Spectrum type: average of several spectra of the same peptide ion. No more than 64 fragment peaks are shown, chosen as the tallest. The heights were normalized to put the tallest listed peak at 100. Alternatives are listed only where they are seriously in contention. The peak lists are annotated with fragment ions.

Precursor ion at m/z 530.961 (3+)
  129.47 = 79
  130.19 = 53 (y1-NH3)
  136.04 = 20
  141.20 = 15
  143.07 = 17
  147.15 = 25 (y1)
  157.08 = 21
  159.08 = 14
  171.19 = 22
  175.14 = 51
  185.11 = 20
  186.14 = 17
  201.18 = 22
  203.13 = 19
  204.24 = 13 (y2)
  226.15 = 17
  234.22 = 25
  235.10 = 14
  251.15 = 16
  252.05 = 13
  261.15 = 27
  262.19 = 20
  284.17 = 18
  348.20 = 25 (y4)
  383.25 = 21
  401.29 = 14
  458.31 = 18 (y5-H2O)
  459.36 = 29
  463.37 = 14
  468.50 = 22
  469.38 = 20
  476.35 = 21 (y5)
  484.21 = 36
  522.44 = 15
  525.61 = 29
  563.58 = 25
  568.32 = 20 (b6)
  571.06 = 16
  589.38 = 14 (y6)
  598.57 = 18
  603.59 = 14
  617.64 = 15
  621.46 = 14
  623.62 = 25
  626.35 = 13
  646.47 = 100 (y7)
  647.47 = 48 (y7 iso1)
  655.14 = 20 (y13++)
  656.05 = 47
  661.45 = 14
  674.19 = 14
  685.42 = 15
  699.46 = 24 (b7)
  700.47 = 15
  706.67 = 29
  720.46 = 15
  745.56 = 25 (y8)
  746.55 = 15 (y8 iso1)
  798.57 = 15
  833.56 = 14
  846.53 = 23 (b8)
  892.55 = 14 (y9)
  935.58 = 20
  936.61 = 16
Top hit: GKPSVVMFVGLQGSGK [0.99]
Calculated mass: 1589.8599 Da
Intensity explained: 31%
Cleavages seen: 10 of 15
Order not shown by the fragments: G1-P3, S4-V6, G13-S14

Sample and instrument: Species sampled: Zea mays. The spectra were recorded with HCD fragmentation. Low-resolution MS/MS; allow 0.5 m/z on fragment masses.